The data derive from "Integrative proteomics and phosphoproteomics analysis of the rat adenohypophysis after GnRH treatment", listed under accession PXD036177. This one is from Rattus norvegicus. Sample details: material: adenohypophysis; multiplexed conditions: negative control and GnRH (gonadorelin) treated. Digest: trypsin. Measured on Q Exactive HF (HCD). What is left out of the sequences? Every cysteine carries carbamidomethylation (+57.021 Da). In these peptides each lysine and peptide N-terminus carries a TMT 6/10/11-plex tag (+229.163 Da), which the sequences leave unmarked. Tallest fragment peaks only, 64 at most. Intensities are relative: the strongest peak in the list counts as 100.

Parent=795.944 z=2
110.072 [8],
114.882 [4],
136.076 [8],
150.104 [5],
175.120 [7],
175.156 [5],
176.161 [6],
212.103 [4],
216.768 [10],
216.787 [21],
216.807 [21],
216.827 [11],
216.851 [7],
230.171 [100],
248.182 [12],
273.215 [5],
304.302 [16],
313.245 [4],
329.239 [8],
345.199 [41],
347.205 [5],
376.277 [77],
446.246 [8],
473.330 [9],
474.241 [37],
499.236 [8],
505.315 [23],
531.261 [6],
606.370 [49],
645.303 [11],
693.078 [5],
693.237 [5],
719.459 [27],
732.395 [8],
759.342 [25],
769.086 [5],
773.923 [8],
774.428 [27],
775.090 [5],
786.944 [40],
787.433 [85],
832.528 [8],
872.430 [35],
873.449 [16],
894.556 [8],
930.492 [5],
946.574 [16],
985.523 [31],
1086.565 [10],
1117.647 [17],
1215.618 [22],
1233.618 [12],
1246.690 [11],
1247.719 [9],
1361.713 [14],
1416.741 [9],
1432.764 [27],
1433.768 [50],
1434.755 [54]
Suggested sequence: DEGNNLLTEK - almost certain
Formula: C62[13C]8H117N15[15N]2O24
Calculated mass: 1589.8666 Da
Cleavages seen: 9 of 9
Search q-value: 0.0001
Source protein: SPARC (Sparc, P16975)
Position in protein: 180-189
Observed mass: 1589.873 Da
Residues the ladder does not order: none
Peak identities:
| m/z | ion |
|---|---|
| 230.171 | intact tag |
| 345.199 | b1 |
| 376.277 | y1 |
| 446.246 | a2 |
| 474.241 | b2 |
| 505.315 | y2 |
| 531.261 | b3 |
| 606.370 | y3 |
| 645.303 | b4 |
| 719.459 | y4 |
| 759.342 | b5 |
| 786.944 | precursor-18^2 |
| 787.433 | precursor-17^2 |
| 832.528 | y5 |
| 872.430 | b6 |
| 946.574 | y6 |
| 985.523 | b7 |
| 1086.565 | b8 |
| 1117.647 | y8 |
| 1215.618 | b9 |
| 1246.690 | y9 |